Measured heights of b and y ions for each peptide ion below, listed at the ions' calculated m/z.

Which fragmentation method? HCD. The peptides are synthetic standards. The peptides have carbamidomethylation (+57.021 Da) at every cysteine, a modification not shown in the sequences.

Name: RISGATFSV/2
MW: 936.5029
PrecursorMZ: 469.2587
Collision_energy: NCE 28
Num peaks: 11
118.086 29 y_1
205.118 76 y_2
293.669 3 b_6^2+
352.187 4 y_3
367.203 2 b_7^2+
410.719 10 b_8^2+
414.246 2 b_4
485.283 20 b_5
586.331 78 b_6
733.399 100 b_7
820.431 47 b_8

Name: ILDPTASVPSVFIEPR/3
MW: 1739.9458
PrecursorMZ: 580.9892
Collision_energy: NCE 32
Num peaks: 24
175.119 13 y_1
227.175 38 b_2
257.653 3 y_4^2+
272.172 97 y_2
331.187 8 y_5^2+
342.202 16 b_3
401.214 31 y_3
472.764 21 y_8^2+
514.298 57 y_4
540.303 2 b_5
611.340 5 b_6
661.367 100 y_5
698.372 5 b_7
700.383 3 y_13^2+
757.896 5 y_14^2+
760.435 21 y_6
797.440 16 b_8
814.438 7 y_15^2+
847.467 25 y_7
944.520 82 y_8
981.525 5 b_10
1043.588 3 y_9
1080.594 3 b_11
1130.620 5 y_10

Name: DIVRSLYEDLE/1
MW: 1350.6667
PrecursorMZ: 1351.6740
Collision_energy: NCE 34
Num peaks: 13
229.118 6 b_2
328.187 3 b_3
484.288 15 b_4
571.320 4 b_5
668.277 2 y_5
684.404 3 b_6
847.467 5 b_7
976.510 23 b_8
1024.495 2 y_8
1091.537 100 b_9
1123.563 2 y_9
1204.621 6 b_10
1236.647 28 y_10

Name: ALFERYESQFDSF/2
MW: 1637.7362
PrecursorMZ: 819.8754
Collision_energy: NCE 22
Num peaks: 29
166.086 31 y_1
185.128 20 b_2
253.118 100 y_2
332.197 8 b_3
368.145 29 y_3
455.227 2 b_7^2+
461.239 4 b_4
498.743 2 b_8^2+
515.214 40 y_4
562.772 22 b_9^2+
617.341 15 b_5
636.306 19 b_10^2+
643.272 11 y_5
693.820 60 b_11^2+
727.815 11 y_11^2+
730.304 24 y_6
737.336 71 b_12^2+
780.404 13 b_6
859.347 2 y_7
909.446 65 b_7
996.479 22 b_8
1022.410 3 y_8
1124.537 64 b_9
1178.511 4 y_9
1271.605 35 b_10
1307.554 4 y_10
1386.632 33 b_11
1454.622 6 y_11
1473.664 6 b_12

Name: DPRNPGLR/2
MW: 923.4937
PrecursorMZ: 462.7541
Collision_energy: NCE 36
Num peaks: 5
175.119 8 y_1
356.714 2 y_6^2+
405.241 100 y_7^2+
442.277 7 y_4
556.320 7 y_5

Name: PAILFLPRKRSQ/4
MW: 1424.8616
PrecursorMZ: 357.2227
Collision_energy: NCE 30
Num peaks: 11
147.076 1 y_1
169.097 30 b_2
282.181 35 b_3
337.706 1 y_5^2+
386.233 100 y_6^2+
395.265 16 b_4
442.775 30 y_7^2+
516.309 29 y_8^2+
518.305 4 y_4
542.334 4 b_5
572.851 15 y_9^2+